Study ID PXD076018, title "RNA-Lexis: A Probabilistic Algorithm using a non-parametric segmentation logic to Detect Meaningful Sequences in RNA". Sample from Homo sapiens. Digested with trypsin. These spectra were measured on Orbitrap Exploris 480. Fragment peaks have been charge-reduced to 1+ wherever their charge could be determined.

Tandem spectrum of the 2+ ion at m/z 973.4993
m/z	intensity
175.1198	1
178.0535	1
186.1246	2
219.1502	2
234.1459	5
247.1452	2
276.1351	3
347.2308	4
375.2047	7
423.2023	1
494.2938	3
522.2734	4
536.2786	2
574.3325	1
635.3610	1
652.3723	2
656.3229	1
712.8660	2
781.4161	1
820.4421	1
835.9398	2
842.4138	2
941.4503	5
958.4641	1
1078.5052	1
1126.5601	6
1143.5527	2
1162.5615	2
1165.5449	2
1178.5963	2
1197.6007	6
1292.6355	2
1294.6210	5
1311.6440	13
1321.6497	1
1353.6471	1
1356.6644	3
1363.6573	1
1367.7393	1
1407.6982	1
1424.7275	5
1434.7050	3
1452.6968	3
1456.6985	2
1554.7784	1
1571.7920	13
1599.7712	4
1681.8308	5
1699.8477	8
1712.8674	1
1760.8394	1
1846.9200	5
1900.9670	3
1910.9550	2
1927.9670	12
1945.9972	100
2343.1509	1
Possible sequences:
1. VFQFLNAK(cam)C(cam)ESAFLSK: 0.90
Modifications: carbamidomethylation on K8 and carbamidomethylation on C9
Chemical formula: C89H136N22O25S
Calculated mass: 1944.9768 Da
Mass error: +3.7 ppm
Backbone bonds with an ion: 13 of 15
Source protein: Large ribosomal subunit protein eL24 (RPL24, P83731)
Location: 28-43
Species: Homo sapiens
Precursor neutral mass: 1944.984 Da
Ions assigned:
* 234.1459 = y2
* 347.2308 = y3
* 494.2938 = y4
* 652.3723 = y6
* 781.4161 = y7
* 941.4503 = y8
* 1126.5601 = y9
* 1197.6007 = y10
* 1311.6440 = y11
* 656.3229 = y11^2
* 1424.7275 = y12
* 712.8660 = y12^2
* 1571.7920 = y13
* 1699.8477 = y14
* 1846.9200 = y15
* 247.1452 = b2
* 375.2047 = b3
* 522.2734 = b4
* 635.3610 = b5
* 820.4421 = b7
* 1294.6210 = b10
* 1452.6968 = b12
* 1599.7712 = b13
* 1712.8674 = b14
* 1407.6982 = y12-NH3
* 1554.7784 = y13-NH3
* 1681.8308 = y14-H2O
* 1363.6573 = b11-H2O
* 1434.7050 = b12-H2O
* 219.1502 = a2
* 1945.9972 = parent
* 276.1351 = internal FQ
* 423.2023 = internal FQF